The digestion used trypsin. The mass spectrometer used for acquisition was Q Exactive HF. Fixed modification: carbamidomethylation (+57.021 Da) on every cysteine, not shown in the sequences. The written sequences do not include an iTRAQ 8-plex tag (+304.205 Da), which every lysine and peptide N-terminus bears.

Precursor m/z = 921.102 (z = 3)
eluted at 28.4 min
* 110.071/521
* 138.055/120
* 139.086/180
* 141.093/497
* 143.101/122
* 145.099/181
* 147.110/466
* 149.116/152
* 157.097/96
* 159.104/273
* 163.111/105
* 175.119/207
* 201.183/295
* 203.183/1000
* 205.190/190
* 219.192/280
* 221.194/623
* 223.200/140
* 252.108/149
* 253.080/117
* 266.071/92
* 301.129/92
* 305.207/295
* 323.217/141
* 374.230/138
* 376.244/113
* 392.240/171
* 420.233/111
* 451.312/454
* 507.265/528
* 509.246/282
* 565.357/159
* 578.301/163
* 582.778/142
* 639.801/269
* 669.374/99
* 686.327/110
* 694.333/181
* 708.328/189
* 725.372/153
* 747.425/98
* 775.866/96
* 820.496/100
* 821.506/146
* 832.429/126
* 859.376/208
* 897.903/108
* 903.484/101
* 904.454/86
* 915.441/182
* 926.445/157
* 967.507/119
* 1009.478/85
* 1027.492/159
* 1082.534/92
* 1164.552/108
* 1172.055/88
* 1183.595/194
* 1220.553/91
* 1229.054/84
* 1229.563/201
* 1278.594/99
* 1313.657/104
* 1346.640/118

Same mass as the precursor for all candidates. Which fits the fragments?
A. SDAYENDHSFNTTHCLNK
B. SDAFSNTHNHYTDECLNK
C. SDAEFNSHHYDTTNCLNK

Which one? B, SDAFSNTHNHYTDECLNK. In terms of matched b and y ions, the counts are 5 for A, 18 for B and 5 for C.

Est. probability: 0.99
Ions assigned: H immonium at 110.071 | b(1) at 392.240 | y(1) at 451.312 | b(2) at 507.265 | y(2) at 565.357 | b(3) at 578.301 | b(8)^2+ at 582.778 | b(9)^2+ at 639.801 | b(10)^2+ at 708.328 | b(4) at 725.372 | b(13)^2+ at 897.903 | b(6) at 926.445 | y(5) at 967.507 | b(7)-H2O at 1009.478 | b(7) at 1027.492 | y(6) at 1082.534 | b(8) at 1164.552 | y(7) at 1183.595 | b(9) at 1278.594 | y(8) at 1346.640